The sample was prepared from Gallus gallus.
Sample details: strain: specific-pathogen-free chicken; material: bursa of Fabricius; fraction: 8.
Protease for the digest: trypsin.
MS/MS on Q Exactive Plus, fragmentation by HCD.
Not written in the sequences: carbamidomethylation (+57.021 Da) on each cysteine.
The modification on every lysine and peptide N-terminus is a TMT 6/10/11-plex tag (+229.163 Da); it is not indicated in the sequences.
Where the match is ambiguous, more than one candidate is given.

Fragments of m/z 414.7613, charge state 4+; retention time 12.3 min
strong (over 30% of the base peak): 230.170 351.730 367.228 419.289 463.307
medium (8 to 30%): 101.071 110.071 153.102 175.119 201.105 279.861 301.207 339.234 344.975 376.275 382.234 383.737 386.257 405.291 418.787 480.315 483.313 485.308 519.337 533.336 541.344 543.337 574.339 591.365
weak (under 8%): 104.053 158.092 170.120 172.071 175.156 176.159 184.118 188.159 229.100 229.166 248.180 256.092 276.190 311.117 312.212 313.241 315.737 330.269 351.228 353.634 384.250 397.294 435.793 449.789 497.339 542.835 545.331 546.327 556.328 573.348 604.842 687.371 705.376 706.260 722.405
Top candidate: HLKPMQSK, probability 99%
Formula: C66[13C]12H133N16[15N]3O17S | Cleavages seen: 7 of 7 | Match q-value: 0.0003 | Measured neutral mass: 1655.016 Da | Residues whose order the peaks leave open: none
Identified fragments: imm Q = 101.071 | imm M = 104.053 | imm H = 110.071 | b1(2+) = 184.118 | int(PM-28) = 201.105 | int(PM) = 229.100 | tag ion = 230.170 | b3(3+) = 279.861 | b4(3+) = 312.212 | a1 = 339.234 | b1 = 367.228 | y1 = 376.275 | b3(2+) = 419.289 | y2 = 463.307 | b2 = 480.315 | b5(2+) = 533.336 | y3-17 = 574.339 | y3 = 591.365 | y4-17 = 705.376 | y4 = 722.405